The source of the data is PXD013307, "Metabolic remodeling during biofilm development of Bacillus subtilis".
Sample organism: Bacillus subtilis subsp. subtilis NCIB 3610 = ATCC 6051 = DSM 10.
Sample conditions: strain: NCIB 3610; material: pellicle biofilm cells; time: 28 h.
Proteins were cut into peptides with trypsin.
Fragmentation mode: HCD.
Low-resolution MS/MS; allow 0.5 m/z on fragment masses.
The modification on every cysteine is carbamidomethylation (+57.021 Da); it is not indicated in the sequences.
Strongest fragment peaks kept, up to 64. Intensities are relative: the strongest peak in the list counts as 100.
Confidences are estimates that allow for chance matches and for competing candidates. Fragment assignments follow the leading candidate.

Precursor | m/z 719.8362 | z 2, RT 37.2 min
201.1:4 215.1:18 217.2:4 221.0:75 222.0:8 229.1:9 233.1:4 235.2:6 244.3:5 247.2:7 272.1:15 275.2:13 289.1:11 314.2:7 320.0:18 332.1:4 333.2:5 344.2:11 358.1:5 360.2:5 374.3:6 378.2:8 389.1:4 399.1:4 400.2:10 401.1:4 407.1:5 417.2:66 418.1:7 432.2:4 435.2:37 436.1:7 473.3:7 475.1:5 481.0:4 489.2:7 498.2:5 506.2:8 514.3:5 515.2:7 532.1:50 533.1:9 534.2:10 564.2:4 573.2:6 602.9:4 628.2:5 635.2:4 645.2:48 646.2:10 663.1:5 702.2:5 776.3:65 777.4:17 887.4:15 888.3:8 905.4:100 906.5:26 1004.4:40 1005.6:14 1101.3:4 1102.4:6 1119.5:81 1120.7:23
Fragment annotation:
y2 +NR 289.1
y3 +Q 417.2
y4 +D 532.1
y5 +I 645.2
y6 +M 776.3
y7 +E 905.4
y8 +V 1004.4
y9 +D 1119.5
b2 +GY 221.0
b3 +V 320.0
b4 +D 435.2
b5 +V 534.2
b6 +E 663.1
y2-NH3 272.1
y3-H2O 399.1
y4-NH3 515.2
y5-NH3 628.2
y7-H2O 887.4
y9-NH3 1102.4
a4 407.1
a5 506.2
a6 635.2
y3+i 418.1
b4+i 436.1
y4+i 533.1
y5+i 646.2
y6+i 777.4
y7+i 906.5
y8+i 1005.6
y9+i 1120.7
Sequence: GYVDVEMIDQNR
Conf.: 0.99
Also possible: none
Modified residues: none; Chemical formula: C60H95N17O22S; Precursor mass error: +1.4 ppm; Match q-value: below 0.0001; Protein: Glycine betaine/carnitine/choline transport ATP-binding protein OpuCA (opuCA, O34992); Position in protein: 294-305; Protein's organism: Bacillus subtilis; Measured neutral mass: 1437.658 Da; Order taken from the database: G1-Y2, N11-R12